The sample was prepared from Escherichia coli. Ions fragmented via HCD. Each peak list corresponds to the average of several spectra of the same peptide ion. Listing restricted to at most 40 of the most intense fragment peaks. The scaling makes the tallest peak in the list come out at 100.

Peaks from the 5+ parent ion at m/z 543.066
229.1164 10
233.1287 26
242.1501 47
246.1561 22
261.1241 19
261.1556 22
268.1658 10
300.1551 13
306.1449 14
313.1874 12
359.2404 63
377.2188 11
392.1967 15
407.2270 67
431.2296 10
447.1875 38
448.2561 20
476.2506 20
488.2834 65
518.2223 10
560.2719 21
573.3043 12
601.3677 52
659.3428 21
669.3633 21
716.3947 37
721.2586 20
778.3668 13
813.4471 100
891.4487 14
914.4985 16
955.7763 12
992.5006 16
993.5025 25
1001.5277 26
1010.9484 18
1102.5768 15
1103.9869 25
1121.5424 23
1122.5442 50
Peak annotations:
- 229.1164: internal DL
- 233.1287: internal PY-CO
- 242.1501: b3
- 246.1561: y2
- 261.1241: internal PY
- 300.1551: internal ADL
- 306.1449: internal AYA
- 359.2404: y3
- 407.2270: y7++
- 447.1875: internal PYAD
- 448.2561: a5
- 476.2506: b5
- 488.2834: y4
- 560.2719: internal PYADL
- 573.3043: b6
- 601.3677: y5
- 659.3428: internal PYADLV
- 716.3947: y6
- 813.4471: y7
- 914.4985: y8
- 1001.5277: y9
- 1102.5768: y10
Potential peptides:
  GLAYAPYADLVWC[Carbamidomethyl]ETSTPDLELAR	99%
Modified residues: carbamidomethylation on C13; Explained intensity: 69%; Protein's organism: Escherichia coli